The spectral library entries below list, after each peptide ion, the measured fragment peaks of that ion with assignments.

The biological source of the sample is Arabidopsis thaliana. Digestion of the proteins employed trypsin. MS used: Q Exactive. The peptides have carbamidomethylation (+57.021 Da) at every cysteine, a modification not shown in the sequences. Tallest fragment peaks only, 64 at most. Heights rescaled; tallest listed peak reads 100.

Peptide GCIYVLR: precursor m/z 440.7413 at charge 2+
550.339 | 100 <y4+>
663.423 | 87 <y5+>
175.120 | 68 <y1+>
129.103 | 59
120.082 | 57
218.061 | 54 <b2+>
147.114 | 46
143.119 | 35
183.150 | 34
130.087 | 33
144.082 | 32
136.077 | 32 <immonium Y>
557.334 | 25
201.034 | 24
651.384 | 24
538.304 | 22
387.273 | 22 <y3+>
223.076 | 20
173.130 | 20
271.177 | 20 <y2-NH3+>
182.130 | 20
166.054 | 18
183.114 | 17
823.470 | 16
158.093 | 16 <y1-NH3+>
326.171 | 16
171.114 | 16
267.150 | 15
159.078 | 15
190.066 | 14 <a2+>
185.166 | 14
200.140 | 13
294.186 | 13
226.121 | 13
822.470 | 13
332.143 | 12
785.453 | 12
254.152 | 12
246.129 | 11
211.146 | 11
197.130 | 11
169.077 | 11
249.162 | 11
347.194 | 11
672.359 | 10
240.136 | 10
277.156 | 10
288.205 | 10 <y2+>
201.125 | 10
171.093 | 10
393.227 | 9
305.940 | 9
235.110 | 8
322.190 | 8
294.115 | 8
235.146 | 8
252.900 | 8
209.104 | 8
325.189 | 8
519.290 | 7
329.193 | 7
255.151 | 7
821.472 | 7
155.119 | 7
ID confidence: 99%

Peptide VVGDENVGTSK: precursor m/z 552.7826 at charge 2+
906.421 | 100 <y9+>
171.150 | 96 <a2+>
392.216 | 28 <y4+>
129.103 | 24 <y1-H2O+>
199.145 | 21 <b2+>
147.114 | 16 <y1+>
136.076 | 14
1005.492 | 14 <y10+>
175.120 | 13
734.374 | 12 <y7+>
130.087 | 11 <y1-NH3+>
491.286 | 11 <y5+>
830.435 | 9
849.397 | 8 <y8+>
605.329 | 8 <y6+>
888.417 | 8 <y9-H2O+>
335.194 | 7 <y3+>
234.146 | 6 <y2+>
324.192 | 6
863.410 | 6
500.280 | 6
374.205 | 5 <y4-H2O+>
889.399 | 5 <y9-NH3+>
743.404 | 5
535.292 | 5
515.212 | 5
159.114 | 5
488.248 | 4
120.081 | 4
736.360 | 4
926.499 | 4
244.094 | 4 <int(EN)>
271.178 | 4
240.099 | 4
451.177 | 3
601.335 | 3
498.185 | 2
470.188 | 2
158.093 | 2
487.219 | 2
416.143 | 2 <int(GDEN)>
746.395 | 2
534.307 | 2
235.120 | 2
258.146 | 2 <int(VGT)>
199.181 | 2
861.348 | 2
730.330 | 2
276.160 | 2
277.087 | 2
212.103 | 2
463.753 | 2
716.356 | 2 <y7-H2O+>
245.078 | 2 <int(DE)>
392.162 | 2
672.371 | 2
740.353 | 2
247.109 | 2
228.134 | 2
656.253 | 2
129.093 | 2
173.057 | 1 <int(GD)>
226.119 | 1
969.465 | 1
ID confidence: 99%

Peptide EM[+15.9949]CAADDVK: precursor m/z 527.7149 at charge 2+
246.182 | 100 <y2+>
778.343 | 82 <y7+>
195.077 | 79
167.082 | 70
547.275 | 68 <y5+>
216.099 | 66
147.113 | 62 <y1+>
259.076 | 61 <b2-H2O+>
618.312 | 60 <y6+>
129.103 | 46 <y1-H2O+>
133.044 | 43 <immonium C(cam)>
196.062 | 41
419.108 | 36 <b3-H2O+>
185.130 | 36
328.098 | 35
130.087 | 33 <y1-NH3+>
257.126 | 32
344.157 | 31
476.238 | 30 <y4+>
533.167 | 30
399.134 | 27
361.208 | 27 <y3+>
382.210 | 25
302.100 | 23 <int(ADD)>
240.099 | 21
327.132 | 21
213.089 | 21 <b2-CH4SO+>
232.077 | 19
233.125 | 18
761.314 | 18 <y7-NH3+>
417.251 | 16
303.113 | 15 <int(CAA)>
136.077 | 15
198.088 | 15
353.185 | 14
400.220 | 14
157.134 | 14
510.266 | 13
185.093 | 13
276.102 | 13
178.051 | 13
373.134 | 12 <int(AADD)>
415.195 | 12
239.114 | 12
335.135 | 12
428.179 | 12
204.081 | 11
313.189 | 11
209.104 | 11
418.141 | 11 <int(CAAD)>
326.148 | 10
493.240 | 10
269.125 | 10
355.110 | 10
287.136 | 10
439.215 | 9
129.067 | 9
483.258 | 9
727.242 | 9
271.176 | 9
242.151 | 9
426.146 | 9
490.141 | 9 <b4-H2O+>
511.251 | 8
ID confidence: 99%

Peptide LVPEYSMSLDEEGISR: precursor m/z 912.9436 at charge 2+
227.104 | 100
1005.494 | 84 <y9+>
1386.626 | 65 <y12+>
1223.565 | 64 <y11+>
1179.637 | 59
1451.754 | 51
199.109 | 50
1023.548 | 46
242.078 | 46
185.166 | 41 <a2+>
1612.728 | 39 <y14+>
1022.550 | 38
260.089 | 37
805.376 | 36 <y7+>
807.369 | 36 <y14++ isotope>
1136.532 | 36 <y10+>
1178.642 | 35
918.460 | 34 <y8+>
690.346 | 33 <y6+>
390.167 | 33 <int(PEY)>
806.865 | 31 <y14++>
922.481 | 28
345.180 | 27
129.103 | 26
1021.533 | 25
248.162 | 24
136.076 | 23 <immonium Y>
606.333 | 23
809.375 | 21
175.120 | 20 <y1+>
477.201 | 20 <int(PEYS)>
379.205 | 19
147.114 | 19
432.261 | 19 <y4+>
283.104 | 18
143.119 | 17
459.189 | 16
1515.682 | 16 <y13+>
921.496 | 15
643.325 | 15
1450.726 | 15
120.082 | 15
561.306 | 14 <y5+>
1394.731 | 14
1122.600 | 14
213.161 | 14 <b2+>
185.057 | 13
1516.666 | 13
532.245 | 13
216.099 | 13
1290.663 | 13
228.136 | 12
389.182 | 12
608.332 | 12
258.146 | 12 <int(GIS)>
414.146 | 12
262.152 | 11 <y2+>
130.087 | 11
727.328 | 11
233.129 | 11
171.150 | 11
1498.630 | 11 <y13-NH3+>
791.367 | 10
327.167 | 10
ID confidence: 99%

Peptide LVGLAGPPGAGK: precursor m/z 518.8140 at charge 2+
329.194 | 100
185.166 | 62 <a2+>
231.099 | 51
824.468 | 50 <y10+>
654.360 | 41 <y8+>
583.323 | 40 <y7+>
526.303 | 40 <y6+>
270.183 | 30 <b3+>
581.283 | 25
299.063 | 23
291.145 | 21
213.161 | 20 <b2+>
203.104 | 19
694.366 | 18
344.183 | 16
175.120 | 14
183.114 | 13
129.103 | 13 <y1-H2O+>
807.454 | 11
143.119 | 11
136.076 | 10
429.247 | 10 <y5+>
253.095 | 9
242.151 | 9 <int(GLA)>
171.114 | 9
444.222 | 8
380.192 | 8 <int(PPGAG)>
120.082 | 8
347.687 | 8
755.357 | 7
147.114 | 7 <y1+>
173.129 | 7
199.182 | 6
355.272 | 6
130.087 | 6 <y1-NH3+>
369.143 | 6
201.125 | 5
344.978 | 5
508.292 | 5
185.093 | 5
169.098 | 5
183.151 | 5
451.235 | 5
155.082 | 5
215.139 | 5
404.227 | 5 <y10-NH3++>
251.152 | 4
149.045 | 4
366.180 | 4
415.037 | 4
767.445 | 4 <y9+>
398.205 | 4
167.056 | 4
204.135 | 4 <y2+>
709.355 | 4
565.310 | 4
173.093 | 4
479.266 | 4
140.071 | 4
312.165 | 4
923.527 | 4
868.431 | 3
159.093 | 3
197.130 | 3
ID confidence: 99%